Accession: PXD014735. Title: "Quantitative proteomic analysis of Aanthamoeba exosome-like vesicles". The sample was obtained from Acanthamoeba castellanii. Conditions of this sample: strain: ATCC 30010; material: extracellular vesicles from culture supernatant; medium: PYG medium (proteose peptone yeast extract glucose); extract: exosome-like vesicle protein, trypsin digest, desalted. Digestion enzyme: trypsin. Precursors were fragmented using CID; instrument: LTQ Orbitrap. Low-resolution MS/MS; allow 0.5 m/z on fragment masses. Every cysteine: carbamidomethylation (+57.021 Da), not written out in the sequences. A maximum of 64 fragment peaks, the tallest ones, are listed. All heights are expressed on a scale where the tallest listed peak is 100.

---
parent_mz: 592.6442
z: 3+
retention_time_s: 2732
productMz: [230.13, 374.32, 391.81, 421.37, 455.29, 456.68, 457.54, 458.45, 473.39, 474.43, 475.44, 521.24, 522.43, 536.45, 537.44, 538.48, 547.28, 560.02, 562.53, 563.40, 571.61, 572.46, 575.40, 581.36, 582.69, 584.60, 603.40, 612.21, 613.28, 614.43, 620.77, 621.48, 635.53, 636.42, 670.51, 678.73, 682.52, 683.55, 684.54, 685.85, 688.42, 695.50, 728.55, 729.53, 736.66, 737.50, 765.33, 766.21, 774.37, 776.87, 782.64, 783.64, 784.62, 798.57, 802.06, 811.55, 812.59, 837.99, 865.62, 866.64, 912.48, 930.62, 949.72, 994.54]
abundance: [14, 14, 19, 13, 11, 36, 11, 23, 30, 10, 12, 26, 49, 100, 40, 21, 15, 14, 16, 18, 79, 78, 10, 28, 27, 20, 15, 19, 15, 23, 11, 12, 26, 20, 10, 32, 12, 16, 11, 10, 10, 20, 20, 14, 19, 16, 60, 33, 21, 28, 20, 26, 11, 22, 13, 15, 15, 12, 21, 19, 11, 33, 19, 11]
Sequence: TKPELNVEETVDFVR
Estimated confidence: very strong, 99%
Also possible: nothing close
Formula: C78H126N20O27 | Calculated monoisotopic mass: 1774.9101 Da | Precursor error: +0.4 ppm | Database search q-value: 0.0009 | Protein: Proteasome subunit beta (ACA1_057790, L8GX50) | Protein positions: 185-199 | Organism: Acanthamoeba castellanii | Observed mass: 1774.911 Da
Peak labels:
- y4, 536.45
- b10++, 571.61
- y4 13C, 537.44
- b8++, 456.68
- b12++, 678.73
- y5, 635.53
- y7, 865.62
- b7, 782.64
- y6, 736.66
- b7++, 391.81
- b6, 683.55
- y3, 421.37
- y14++, 837.99
- y8, 994.54